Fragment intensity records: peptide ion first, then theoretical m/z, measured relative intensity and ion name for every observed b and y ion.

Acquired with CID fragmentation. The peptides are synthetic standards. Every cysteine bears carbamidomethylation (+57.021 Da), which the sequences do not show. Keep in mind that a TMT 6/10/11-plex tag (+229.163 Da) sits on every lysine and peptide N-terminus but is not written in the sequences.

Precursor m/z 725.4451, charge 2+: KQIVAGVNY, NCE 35
296.124 3.0 y2
464.323 19.0 b4 2+
499.842 20.0 b5 2+
523.251 1.0 y5
528.352 52.0 b6 2+
577.887 44.0 b7 2+
587.428 3.0 b1
622.320 1.0 y6
634.908 100.0 b8 2+
715.487 3.0 b2
828.571 7.0 b3
927.639 14.0 b4
998.676 6.0 b5
1055.698 5.0 b6
1154.766 9.0 b7

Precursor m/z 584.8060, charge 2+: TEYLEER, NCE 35
175.119 7.0 y1
304.162 70.0 y2
331.218 4.0 b1
355.179 1.0 y5 2+
419.701 2.0 y6 2+
433.204 3.0 y3
460.260 14.0 b2
546.288 5.0 y4
623.324 12.0 b3
709.352 14.0 y5
736.408 22.0 b4
838.394 8.0 y6
865.450 100.0 b5
994.493 23.0 b6

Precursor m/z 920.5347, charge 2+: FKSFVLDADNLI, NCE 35
377.239 1.0 b1
590.878 9.0 b6 2+
648.392 99.0 b7 2+
683.910 9.0 b8 2+
732.419 4.0 y11 2+
734.497 4.0 b2
741.424 100.0 b9 2+
773.404 2.0 y7
798.445 78.0 b10 2+
821.529 2.0 b3
854.987 87.0 b11 2+
968.597 3.0 b4
1067.665 10.0 b5
1180.749 7.0 b6
1295.776 6.0 b7
1366.813 2.0 b8
1463.831 1.0 y11
1481.840 2.0 b9